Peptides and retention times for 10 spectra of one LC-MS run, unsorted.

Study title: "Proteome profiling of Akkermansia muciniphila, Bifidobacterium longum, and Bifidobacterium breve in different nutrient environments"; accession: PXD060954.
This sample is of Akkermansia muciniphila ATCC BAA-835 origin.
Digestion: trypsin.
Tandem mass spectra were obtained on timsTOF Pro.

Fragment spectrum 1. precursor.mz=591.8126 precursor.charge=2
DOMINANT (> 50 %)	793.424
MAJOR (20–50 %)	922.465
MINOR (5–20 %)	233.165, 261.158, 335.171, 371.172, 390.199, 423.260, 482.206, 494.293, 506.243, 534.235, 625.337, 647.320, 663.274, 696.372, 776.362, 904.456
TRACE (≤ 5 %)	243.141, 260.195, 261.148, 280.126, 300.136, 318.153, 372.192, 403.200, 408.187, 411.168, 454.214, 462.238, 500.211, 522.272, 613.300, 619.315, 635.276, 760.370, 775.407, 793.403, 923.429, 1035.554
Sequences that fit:
- FLEPAMAYLK - 99%
Identified fragments: y7 (793.424); y8 (922.465); a2 (233.165); int PAMAY (534.235); y5 (625.337); b2 (261.158); y6 (696.372); int PAMAYL (647.320); y4 (494.293); y8-H2O (904.456); b3 (390.199); y3 (423.260); int PAMA (371.172); int PAM (300.136); y2 (260.195); y9 (1035.554); b8 (923.429); b3-H2O (372.192); b7 (760.370)
Recorded at 20.5 min

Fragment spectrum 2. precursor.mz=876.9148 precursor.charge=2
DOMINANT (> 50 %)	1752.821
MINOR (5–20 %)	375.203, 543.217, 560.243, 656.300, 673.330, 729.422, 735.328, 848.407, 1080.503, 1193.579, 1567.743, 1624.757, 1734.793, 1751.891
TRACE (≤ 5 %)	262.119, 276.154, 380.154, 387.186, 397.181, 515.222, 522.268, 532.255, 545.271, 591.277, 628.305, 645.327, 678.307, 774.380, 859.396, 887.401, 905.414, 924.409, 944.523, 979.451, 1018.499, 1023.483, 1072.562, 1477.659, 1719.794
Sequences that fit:
- AGGPNYLTMLGSWEEK - 99%
Identified fragments: prec (1752.821); y6 (735.328); b7 (673.330); y9 (1080.503); y13 (1567.743); b6 (560.243); b6-NH3 (543.217); b7-NH3 (656.300); y10 (1193.579); y14 (1624.757); y7 (848.407); y8 (979.451); b8 (774.380); b5-NH3 (380.154); y4 (591.277); y5 (678.307); b9 (905.414); b5 (397.181); y2 (276.154); y3-H2O (387.186); b10 (1018.499); b14 (1477.659); b9-H2O (887.401)
Recorded at 23.1 min

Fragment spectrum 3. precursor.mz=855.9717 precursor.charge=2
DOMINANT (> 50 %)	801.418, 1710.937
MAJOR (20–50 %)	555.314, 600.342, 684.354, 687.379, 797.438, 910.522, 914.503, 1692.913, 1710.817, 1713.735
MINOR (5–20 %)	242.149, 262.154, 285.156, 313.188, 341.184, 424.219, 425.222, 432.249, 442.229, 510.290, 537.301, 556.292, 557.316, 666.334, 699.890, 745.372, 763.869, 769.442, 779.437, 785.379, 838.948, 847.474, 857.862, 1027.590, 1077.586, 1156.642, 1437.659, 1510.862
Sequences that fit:
- EALQLELINSPAGLSR - 99%
Identified fragments: prec (1710.937); y8 (801.418); b6 (684.354); y9 (914.503); y6 (600.342); b5 (555.314); b7 (797.438); y7 (687.379); b8 (910.522); y4 (432.249); y10 (1027.590); y14 (1510.862); b4 (442.229); b5-H2O (537.301); y11 (1156.642); b4-H2O (424.219); a7 (769.442); y2 (262.154); b7-H2O (779.437); int ALQ (313.188); int LQ (242.149)
Recorded at 21.0 min

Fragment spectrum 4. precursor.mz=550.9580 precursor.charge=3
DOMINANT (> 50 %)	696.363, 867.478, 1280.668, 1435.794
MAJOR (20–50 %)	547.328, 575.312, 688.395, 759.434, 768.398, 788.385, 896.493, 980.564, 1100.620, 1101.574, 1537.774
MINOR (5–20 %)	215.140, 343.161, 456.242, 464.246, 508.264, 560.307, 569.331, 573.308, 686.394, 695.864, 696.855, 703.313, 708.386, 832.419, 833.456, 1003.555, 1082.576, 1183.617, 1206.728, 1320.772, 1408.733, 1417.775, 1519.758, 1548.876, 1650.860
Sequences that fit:
- LEQPTWHALAESLR - 99%
Identified fragments: y11 (1280.668); y12-NH3++ (696.363); y8 (896.493); y13 (1537.774); y7 (759.434); y5 (575.312); y6 (688.395); y12-H2O++ (695.864); y9 (1082.576); y12 (1408.733); y10 (1183.617); int WHAL (508.264); prec (1650.860); y13-H2O (1519.758); a2 (215.140)
Apparently also in the isolation window: TLDNILIVAHGNTLR, 3+, precursor 550.65. Ions: y8 (867.478); y9 (980.564); y11 (1206.728); y12 (1320.772); y13 (1435.794); y14 (1548.876)
Recorded at 18.9 min

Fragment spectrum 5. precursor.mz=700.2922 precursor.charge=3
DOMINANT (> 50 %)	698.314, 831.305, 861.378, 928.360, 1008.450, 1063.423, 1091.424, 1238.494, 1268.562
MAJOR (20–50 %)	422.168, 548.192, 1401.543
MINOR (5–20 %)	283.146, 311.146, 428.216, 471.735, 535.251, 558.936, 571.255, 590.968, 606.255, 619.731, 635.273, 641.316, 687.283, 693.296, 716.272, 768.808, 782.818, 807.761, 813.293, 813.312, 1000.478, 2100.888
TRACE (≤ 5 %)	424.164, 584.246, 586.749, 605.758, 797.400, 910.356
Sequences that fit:
- C[Carbamidomethyl]SHYPADPYFYYLC[Carbamidomethyl]DK - 99%
Identified fragments: b7 (831.305); y6 (861.378); y5 (698.314); y7 (1008.450); b9 (1091.424); y9 (1268.562); a9 (1063.423); b10 (1238.494); b8 (928.360); b4 (548.192); b11 (1401.543); y3 (422.168); y4 (535.251); b7-H2O (813.293); b6 (716.272); b12++ (782.818); int PYFY (571.255); b8-H2O (910.356)
Recorded at 18.8 min

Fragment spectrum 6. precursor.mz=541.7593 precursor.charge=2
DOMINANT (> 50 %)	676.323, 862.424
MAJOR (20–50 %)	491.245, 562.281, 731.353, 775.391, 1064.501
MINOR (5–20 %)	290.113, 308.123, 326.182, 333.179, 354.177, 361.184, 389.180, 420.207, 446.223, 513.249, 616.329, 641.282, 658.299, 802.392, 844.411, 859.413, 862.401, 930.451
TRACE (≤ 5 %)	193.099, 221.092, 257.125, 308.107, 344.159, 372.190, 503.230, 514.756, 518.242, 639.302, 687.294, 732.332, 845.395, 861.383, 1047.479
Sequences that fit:
- GYSVNAASEGK - 99%
Identified fragments: y7 (676.323); y9 (862.424); y6 (562.281); y8 (775.391); y5 (491.245); y4 (420.207); b3 (308.123); y10++ (513.249); b3-H2O (290.113); y9-H2O (844.411); b4-H2O (389.180); y3 (333.179); b2 (221.092); a2 (193.099); int NAA (257.125); y9-NH3 (845.395); b8-H2O (732.332)
Recorded at 8.3 min

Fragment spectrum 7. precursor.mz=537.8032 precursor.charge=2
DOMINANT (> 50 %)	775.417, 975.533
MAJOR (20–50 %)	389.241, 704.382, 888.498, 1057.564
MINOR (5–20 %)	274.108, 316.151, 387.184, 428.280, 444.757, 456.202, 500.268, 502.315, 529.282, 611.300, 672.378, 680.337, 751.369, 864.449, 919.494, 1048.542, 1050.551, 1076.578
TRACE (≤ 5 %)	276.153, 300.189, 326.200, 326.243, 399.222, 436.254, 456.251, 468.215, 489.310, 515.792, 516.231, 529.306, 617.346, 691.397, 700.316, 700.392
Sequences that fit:
- VSLASDLLEK - 99%
Identified fragments: y7 (775.417); y9 (975.533); y8 (888.498); y6 (704.382); y3 (389.241); prec-NH3++ (529.282); y8++ (444.757); int SDL (316.151); y4 (502.315); int LASD (387.184); b3 (300.189); y5 (617.346); y2 (276.153)
Recorded at 17.8 min

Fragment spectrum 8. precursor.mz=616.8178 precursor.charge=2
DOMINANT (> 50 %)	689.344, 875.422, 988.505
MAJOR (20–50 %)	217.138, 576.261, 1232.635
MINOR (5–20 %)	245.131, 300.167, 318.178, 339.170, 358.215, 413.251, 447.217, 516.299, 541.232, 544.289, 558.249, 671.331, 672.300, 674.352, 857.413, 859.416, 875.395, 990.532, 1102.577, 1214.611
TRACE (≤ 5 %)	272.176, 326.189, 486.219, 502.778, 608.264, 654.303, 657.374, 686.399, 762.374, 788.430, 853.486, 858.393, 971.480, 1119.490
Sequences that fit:
- MILWLEENGK - 99%
Identified fragments: y6 (689.344); y7 (875.422); y8 (988.505); y5 (576.261); a2 (217.138); prec (1232.635); b2 (245.131); y4 (447.217); b3 (358.215); b4 (544.289); y7-H2O (857.413); a4 (516.299); y3-H2O (300.167); y5-H2O (558.249); y3 (318.178); int ILW (413.251); y6-H2O (671.331); b5 (657.374); y8-NH3 (971.480); y7-NH3 (858.393); int LEEN (486.219)
Recorded at 20.9 min

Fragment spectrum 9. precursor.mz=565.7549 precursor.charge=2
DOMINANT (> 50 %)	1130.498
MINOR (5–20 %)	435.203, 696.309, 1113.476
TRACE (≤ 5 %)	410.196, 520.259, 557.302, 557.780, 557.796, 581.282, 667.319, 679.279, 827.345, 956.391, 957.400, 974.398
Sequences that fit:
- RFNYDMER - 99%
Identified fragments: prec (1130.498); y3 (435.203); b5 (696.309); b6 (827.345); b5-NH3 (679.279); y7 (974.398); b4 (581.282); b7 M+1 (957.400); b7 (956.391)
Recorded at 10.5 min

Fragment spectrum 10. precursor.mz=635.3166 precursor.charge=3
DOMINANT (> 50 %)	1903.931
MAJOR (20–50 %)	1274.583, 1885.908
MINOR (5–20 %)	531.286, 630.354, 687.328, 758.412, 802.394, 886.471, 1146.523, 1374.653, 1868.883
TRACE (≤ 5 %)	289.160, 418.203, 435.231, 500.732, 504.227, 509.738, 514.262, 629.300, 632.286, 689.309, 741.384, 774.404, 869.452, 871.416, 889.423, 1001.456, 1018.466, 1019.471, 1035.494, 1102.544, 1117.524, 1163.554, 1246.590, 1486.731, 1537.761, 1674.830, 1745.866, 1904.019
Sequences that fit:
- SAAHHQGLSEQQVLENR - 99%
Identified fragments: prec (1903.931); b12 (1274.583); y4 (531.286); y5 (630.354); b11 (1146.523); y6 (758.412); b8 (802.394); b13++ (687.328); y7 (886.471); b10++ (509.738); y3 (418.203); b9 (889.423); a12 (1246.590); b7 (689.309); y7-NH3 (869.452); b9-H2O (871.416); y6-NH3 (741.384); y15 (1745.866); b10-H2O++ (500.732); y9 (1102.544); y2 (289.160); b5 (504.227); b6 (632.286); b14 (1486.731); b10 (1018.466); y4-NH3 (514.262); y14 (1674.830); y13 (1537.761)
Recorded at 10.0 min